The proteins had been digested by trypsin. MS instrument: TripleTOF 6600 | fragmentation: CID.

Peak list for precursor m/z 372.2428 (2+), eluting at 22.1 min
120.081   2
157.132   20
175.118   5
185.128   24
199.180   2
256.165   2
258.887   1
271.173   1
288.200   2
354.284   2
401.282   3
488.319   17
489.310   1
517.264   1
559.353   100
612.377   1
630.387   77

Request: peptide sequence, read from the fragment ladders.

The precursor is at m/z 372.2428, its charge is 2+, and its neutral mass is 742.471 Da.

y series, C-terminal residue first, counted from water plus a proton (19.018):
y1 175.118: +156.100 = R
y2 288.200: +113.082 = L/I
y3 401.282: +113.082 = L/I
y4 488.319: +87.037 = S
y5 559.353: +71.034 = A
y6 630.387: +71.034 = A
Remaining mass between the last y ion and MH+: 113.09 = L/I

b series, read from the N-terminus, starting from a proton (1.007):
b2 185.128: +184.121 = a mass that would fit A + L/I
b3 256.165: +71.037 = A

The sequence assigned to this spectrum is IAASLIR, and its computed mass is 742.470 Da. Note that the steps do not separate L from I.

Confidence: strong, 95%
Peak assignments: a_2 = 157.13 | y_1 = 175.12 | b_2 = 185.13 | b_3 = 256.17 | y_2-17 = 271.17 | y_2 = 288.20 | y_3 = 401.28 | y_4 = 488.32 | y_5 = 559.35 | y_6-18 = 612.38 | y_6 = 630.39